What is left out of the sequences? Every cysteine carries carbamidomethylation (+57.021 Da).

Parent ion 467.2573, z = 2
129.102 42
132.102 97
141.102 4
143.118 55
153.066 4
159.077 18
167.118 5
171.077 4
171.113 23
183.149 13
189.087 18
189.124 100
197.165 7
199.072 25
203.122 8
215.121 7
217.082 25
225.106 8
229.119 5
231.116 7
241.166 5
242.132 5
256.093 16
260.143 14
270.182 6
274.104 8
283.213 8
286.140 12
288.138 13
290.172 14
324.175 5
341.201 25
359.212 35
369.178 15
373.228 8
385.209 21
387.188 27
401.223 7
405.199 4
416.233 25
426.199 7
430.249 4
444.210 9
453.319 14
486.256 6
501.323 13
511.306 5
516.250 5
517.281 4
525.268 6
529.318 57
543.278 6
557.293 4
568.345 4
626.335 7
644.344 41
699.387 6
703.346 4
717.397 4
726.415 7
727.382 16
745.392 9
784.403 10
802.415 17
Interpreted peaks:
mz,ion
132.102,y1
189.124,y2
290.172,y3
405.199,y4
260.143,b2
359.212,b3
416.233,b4
529.318,b5
644.344,b6
745.392,b7
802.415,b8
171.113,y2-H2O
387.188,y4-H2O
557.293,y6-H2O
242.132,b2-H2O
341.201,b3-H2O
511.306,b5-H2O
626.335,b6-H2O
727.382,b7-H2O
784.403,b8-H2O
501.323,a5
717.397,a7
159.077,int. TG
189.087,int. DT-CO
199.072,int. DT-H2O
203.122,int. MV-CO
217.082,int. DT
229.119,int. LD
231.116,int. MV
256.093,int. DTG-H2O
270.182,int. VGL
274.104,int. DTG
286.140,int. GLD
288.138,int. MVG
385.209,int. VGLD
401.223,int. MVGL
Suggested sequence: KMVGLDTGL
Reliability: 99%
Formula: C40H72N10O13S
Theoretical neutral mass: 932.5001 Da
Precursor mass error: -0.1 ppm
Share of listed intensity explained: 73%
Taxon: Caenorhabditis elegans
Observed mass: 932.500 Da
Peptide ends: one end was not made by the enzyme
Residues whose order the peaks leave open: K1-M2

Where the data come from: The biological source of the sample is Caenorhabditis elegans. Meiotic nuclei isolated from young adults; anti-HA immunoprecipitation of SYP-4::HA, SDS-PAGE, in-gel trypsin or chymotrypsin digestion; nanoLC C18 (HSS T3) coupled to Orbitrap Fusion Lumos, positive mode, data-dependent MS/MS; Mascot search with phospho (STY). Recorded for this sample: strain: syp-4::ha(ie29); gfp::cosa-1(meIs8); genotype: HA-tagged SYP-4, GFP-tagged COSA-1; material: meiotic nuclei from germline; time: young adult (48 hours after L1); medium: peptone-enriched nematode growth medium with E. coli OP50; treatment: bait: anti-HA antibody (SYP-4::HA); extract: anti-HA immunoprecipitation, in-gel digestion. The protein sample was treated with chymotrypsin for digestion.